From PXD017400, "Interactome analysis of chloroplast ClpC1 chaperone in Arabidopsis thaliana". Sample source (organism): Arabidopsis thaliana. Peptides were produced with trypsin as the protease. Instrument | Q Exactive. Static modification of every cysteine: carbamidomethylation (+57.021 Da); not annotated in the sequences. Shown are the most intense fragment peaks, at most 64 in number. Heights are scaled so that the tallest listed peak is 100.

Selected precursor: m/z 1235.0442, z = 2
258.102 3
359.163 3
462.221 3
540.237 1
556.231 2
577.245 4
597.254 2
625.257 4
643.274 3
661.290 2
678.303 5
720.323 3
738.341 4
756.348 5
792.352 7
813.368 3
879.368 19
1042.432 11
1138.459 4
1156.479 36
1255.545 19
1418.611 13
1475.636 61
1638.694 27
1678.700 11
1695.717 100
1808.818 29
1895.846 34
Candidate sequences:
- DAATNTSLGYGYVNYSNTDDAEK	0.99
Theoretical neutral mass: 2468.0616 Da
Precursor error: +5.0 ppm
Bond coverage: 15 of 22
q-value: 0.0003
Neutral mass: 2468.074 Da
What each peak is:
258.102 3 none
359.163 3 b4
462.221 3 y4
540.237 1 none
556.231 2 b6-H2O
577.245 4 y5
597.254 2 none
625.257 4 none
643.274 3 b7-H2O
661.290 2 b7
678.303 5 y6
720.323 3 none
738.341 4 none
756.348 5 b8-H2O
792.352 7 y7
813.368 3 b9-H2O
879.368 19 y8
1042.432 11 y9
1138.459 4 y10-H2O
1156.479 36 y10
1255.545 19 y11
1418.611 13 y12
1475.636 61 y13
1638.694 27 y14
1678.700 11 y15-NH3
1695.717 100 y15
1808.818 29 y16
1895.846 34 y17